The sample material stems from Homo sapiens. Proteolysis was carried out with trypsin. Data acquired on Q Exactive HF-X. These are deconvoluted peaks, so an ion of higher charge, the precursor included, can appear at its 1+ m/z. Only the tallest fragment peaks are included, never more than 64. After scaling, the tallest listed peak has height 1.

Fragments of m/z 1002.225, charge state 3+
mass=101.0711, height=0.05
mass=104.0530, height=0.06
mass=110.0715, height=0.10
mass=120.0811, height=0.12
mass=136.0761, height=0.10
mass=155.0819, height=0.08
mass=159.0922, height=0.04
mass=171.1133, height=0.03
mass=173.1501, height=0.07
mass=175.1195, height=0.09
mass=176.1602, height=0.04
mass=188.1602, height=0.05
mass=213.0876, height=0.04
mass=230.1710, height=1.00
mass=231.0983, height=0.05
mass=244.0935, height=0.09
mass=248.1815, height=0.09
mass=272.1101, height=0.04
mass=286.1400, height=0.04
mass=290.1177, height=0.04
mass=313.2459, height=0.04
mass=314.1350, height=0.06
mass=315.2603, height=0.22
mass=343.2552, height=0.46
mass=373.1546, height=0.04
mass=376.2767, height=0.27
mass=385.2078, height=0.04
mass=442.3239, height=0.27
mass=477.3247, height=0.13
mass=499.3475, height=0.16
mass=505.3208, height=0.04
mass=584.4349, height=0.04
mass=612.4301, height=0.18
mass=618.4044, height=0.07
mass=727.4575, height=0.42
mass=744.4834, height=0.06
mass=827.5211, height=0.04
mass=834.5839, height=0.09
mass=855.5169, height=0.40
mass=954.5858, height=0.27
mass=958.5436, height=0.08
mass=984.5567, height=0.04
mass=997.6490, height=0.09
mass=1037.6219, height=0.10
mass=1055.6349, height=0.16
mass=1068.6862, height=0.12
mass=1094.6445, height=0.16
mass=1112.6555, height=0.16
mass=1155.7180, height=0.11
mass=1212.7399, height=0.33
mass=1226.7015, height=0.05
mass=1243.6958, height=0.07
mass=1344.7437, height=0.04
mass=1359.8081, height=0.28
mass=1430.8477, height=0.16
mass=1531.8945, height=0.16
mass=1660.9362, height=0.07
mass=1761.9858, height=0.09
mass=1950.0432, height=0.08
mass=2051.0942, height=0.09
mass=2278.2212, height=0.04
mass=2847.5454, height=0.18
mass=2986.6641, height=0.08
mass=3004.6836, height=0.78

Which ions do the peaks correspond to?
376.2767: y1+, 477.3247: y2+, 834.5839: y3+, 997.6490: y4+, 1068.6862: y5+, 1155.7180: y6+, 1212.7399: y7+, 1359.8081: y8+, 1430.8477: y9+, 1531.8945: y10+, 1660.9362: y11+, 1761.9858: y12+, 1950.0432: y14+, 2051.0942: y15+, 2278.2212: y17+, 343.2552: b1+, 442.3239: b2+, 499.3475: b3+, 612.4301: b4+, 727.4575: b5+, 855.5169: b6+, 954.5858: b7+, 1055.6349: b8+, 1112.6555: b9+, 1243.6958: b10+, 1344.7437: b11+, 1037.6219: b8-H2O+, 1094.6445: b9-H2O+, 315.2603: a1+, 584.4349: a4+, 827.5211: a6+, 3004.6836: p+, 171.1133: int GL, 213.0876: int TE-H2O, 231.0983: int TE, 244.0935: int DQ, 286.1400: int GLD, 290.1177: int TGM, 385.2078: int VGLD, 101.0711: immonium Q, 104.0530: immonium M, 120.0811: immonium F, 136.0761: immonium Y, 230.1710: cleaved tag

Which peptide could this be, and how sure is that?
[TMT6plex]-IVGLDQVTGMTETAFGSAYK[TMT6plex]TK[TMT6plex]
Chance of being right: 0.99
Runners-up: none

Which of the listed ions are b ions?
b1, b2, b3, b4, b5, b6, b7, b8, b9, b10 and b11.

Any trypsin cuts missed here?
1 left uncut: after K20.

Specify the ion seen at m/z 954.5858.
Peak m/z 954.5858 -> b7+: the first 7 residues (IVGLDQV), charge 1+.